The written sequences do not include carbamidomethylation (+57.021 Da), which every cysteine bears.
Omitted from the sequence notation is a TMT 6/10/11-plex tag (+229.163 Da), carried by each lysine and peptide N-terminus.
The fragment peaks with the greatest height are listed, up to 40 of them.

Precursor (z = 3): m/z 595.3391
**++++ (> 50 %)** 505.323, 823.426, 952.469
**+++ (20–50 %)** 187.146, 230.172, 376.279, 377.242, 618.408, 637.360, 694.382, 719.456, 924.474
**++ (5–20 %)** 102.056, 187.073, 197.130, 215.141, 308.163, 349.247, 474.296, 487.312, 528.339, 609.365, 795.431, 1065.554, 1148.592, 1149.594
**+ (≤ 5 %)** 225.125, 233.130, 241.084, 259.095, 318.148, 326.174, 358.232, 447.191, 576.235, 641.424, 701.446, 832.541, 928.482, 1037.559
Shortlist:
* FPYGEEITIEK | 99%
Calculated mass: 1782.9809 Da; Precursor mass error: +8.1 ppm; Explained intensity: 95%; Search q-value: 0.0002; Organism: Desulfitobacterium hafniense; Measured neutral mass: 1782.995 Da; Residues whose order the peaks leave open: none
Identified fragments: imm. E (102.056) | internal GE (187.073) | internal IT-CO (187.146) | internal IT-H2O (197.130) | internal IT (215.141) | intact tag (230.172) | internal EE-H2O (241.084) | internal EE (259.095) | internal PYG (318.148) | a1 (349.247) | y1 (376.279) | b1 (377.242) | internal PYGE (447.191) | b2 (474.296) | y2-H2O (487.312) | y2 (505.323) | internal PYGEE (576.235) | a3 (609.365) | y3 (618.408) | b3 (637.360) | b4 (694.382) | y4-H2O (701.446) | y4 (719.456) | a5 (795.431) | b5 (823.426) | y5 (832.541) | a6 (924.474) | b6 (952.469) | a7 (1037.559) | b7 (1065.554) | b8-H2O (1148.592) | b8-H2O M+1 (1149.594)

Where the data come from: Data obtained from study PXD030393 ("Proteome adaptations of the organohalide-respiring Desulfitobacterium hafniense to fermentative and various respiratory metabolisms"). The biological source of the sample is Desulfitobacterium hafniense DCB-2. Peptides were produced with trypsin as the protease. Acquisition: HCD on Orbitrap Fusion Lumos.